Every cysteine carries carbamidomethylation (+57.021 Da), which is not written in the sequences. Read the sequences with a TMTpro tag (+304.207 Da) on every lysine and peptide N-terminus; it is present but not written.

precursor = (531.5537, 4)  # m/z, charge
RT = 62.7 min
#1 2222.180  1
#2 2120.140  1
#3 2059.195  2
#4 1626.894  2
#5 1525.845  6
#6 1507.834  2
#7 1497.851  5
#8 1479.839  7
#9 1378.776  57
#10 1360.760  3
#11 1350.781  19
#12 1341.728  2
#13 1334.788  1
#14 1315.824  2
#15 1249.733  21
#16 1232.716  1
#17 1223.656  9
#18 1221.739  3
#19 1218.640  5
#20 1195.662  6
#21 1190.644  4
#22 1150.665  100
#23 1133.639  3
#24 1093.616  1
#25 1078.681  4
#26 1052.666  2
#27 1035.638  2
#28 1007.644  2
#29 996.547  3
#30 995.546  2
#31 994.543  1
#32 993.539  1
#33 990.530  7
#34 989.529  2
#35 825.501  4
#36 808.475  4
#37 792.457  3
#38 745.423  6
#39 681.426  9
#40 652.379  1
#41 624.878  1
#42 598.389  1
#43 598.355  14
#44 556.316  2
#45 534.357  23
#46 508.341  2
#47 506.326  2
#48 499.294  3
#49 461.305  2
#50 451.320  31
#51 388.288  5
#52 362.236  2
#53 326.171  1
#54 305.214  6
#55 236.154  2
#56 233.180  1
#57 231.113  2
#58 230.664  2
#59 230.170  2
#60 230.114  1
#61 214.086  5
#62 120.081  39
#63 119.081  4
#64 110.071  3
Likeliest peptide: GHGLRPLDVEFM[Oxidation]K
Conf.: confident
Chemical formula: C83[13C]14H157N21[15N]4O25S
Monoisotopic mass: 2122.1854 Da
Explained intensity: 79%
Cleavages seen: 10 of 12
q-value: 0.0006
Residues the ladder does not order: L4-R5, P6-L7
Annotation: 451.320 = y1, 598.355 = y2, 745.423 = y3, 362.236 = b1, 499.294 = b2, 556.316 = b3, 825.501 = b5, 1035.638 = b7, 1150.665 = b8, 1249.733 = b9, 1378.776 = b10, 1525.845 = b11, 534.357 = y2-CH4SO, 681.426 = y3-CH4SO, 808.475 = b5-NH3, 1133.639 = b8-NH3, 1232.716 = b9-NH3, 1360.760 = b10-H2O, 1507.834 = b11-H2O, 1007.644 = a7, 1221.739 = a9, 1350.781 = a10, 1497.851 = a11, 326.171 = PLD internal, 110.071 = imm(H), 120.081 = imm(F), 305.214 = intact tag

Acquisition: Sample organism: Rattus norvegicus. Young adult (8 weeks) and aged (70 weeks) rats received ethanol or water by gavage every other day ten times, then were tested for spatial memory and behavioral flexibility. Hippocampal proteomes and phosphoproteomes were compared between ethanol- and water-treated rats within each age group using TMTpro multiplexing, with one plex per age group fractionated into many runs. Proteins were subjected to digestion with trypsin. Spectra from Q Exactive HF.